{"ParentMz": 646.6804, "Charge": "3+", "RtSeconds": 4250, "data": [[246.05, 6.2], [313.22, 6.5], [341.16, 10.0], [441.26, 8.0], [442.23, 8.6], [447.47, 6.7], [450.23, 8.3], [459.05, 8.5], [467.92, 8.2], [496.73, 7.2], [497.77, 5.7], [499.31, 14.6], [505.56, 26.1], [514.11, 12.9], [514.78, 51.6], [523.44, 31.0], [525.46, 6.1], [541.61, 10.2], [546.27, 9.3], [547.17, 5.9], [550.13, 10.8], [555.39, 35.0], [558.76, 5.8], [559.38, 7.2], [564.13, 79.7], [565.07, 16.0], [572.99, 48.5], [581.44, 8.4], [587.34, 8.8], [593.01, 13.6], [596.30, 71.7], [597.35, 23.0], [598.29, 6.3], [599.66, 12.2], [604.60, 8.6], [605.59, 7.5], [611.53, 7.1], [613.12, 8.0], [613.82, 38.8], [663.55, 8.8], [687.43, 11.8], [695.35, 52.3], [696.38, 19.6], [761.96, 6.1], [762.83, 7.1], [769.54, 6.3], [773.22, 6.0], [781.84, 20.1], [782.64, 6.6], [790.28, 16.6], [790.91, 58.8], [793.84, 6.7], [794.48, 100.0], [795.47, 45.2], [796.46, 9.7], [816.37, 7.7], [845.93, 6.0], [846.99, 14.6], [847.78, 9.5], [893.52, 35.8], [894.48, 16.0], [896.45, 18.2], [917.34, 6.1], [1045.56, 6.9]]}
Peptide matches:
- SGTLGTKGNTQVVVPHLTE | 99%
PTMs: none | Elemental formula: C83H140N24O29 | Calculated mass: 1937.0218 Da | Mass error: -1.3 ppm | Bonds covered: 11 of 18 | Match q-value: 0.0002 | From protein: Ubiquitin-activating enzyme E1 1 (ptr3, O94609)
Peak identities: {"246.05": "b3", "341.16": "b4-H2O", "447.47": "y8(2+)", "450.23": "b10-H2O(2+)", "499.31": "y4", "523.44": "b11(2+)", "564.13": "b17(3+) or b12-H2O(2+)", "572.99": "b12(2+)", "596.30": "y5", "597.35": "y5 M+1", "695.35": "y6", "696.38": "y6 M+1", "761.96": "y14(2+)", "790.91": "y15(2+)", "794.48": "y7", "795.47": "y7 M+1", "816.37": "b9", "845.93": "b17(2+)", "846.99": "y16(2+)", "893.52": "y8", "894.48": "y8 M+1", "896.45": "b18(2+)", "1045.56": "b11"}

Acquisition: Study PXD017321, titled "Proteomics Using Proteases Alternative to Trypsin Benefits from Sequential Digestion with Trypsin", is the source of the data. Source species: Schizosaccharomyces pombe OY26. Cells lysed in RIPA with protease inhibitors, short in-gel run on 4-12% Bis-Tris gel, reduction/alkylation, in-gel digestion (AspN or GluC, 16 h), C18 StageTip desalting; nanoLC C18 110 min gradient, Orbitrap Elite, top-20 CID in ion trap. Enzyme used for proteolysis: Glu-C. MS/MS on LTQ Orbitrap Elite, fragmentation by CID. Fragments were measured at unit resolution, so match them within 0.5 m/z.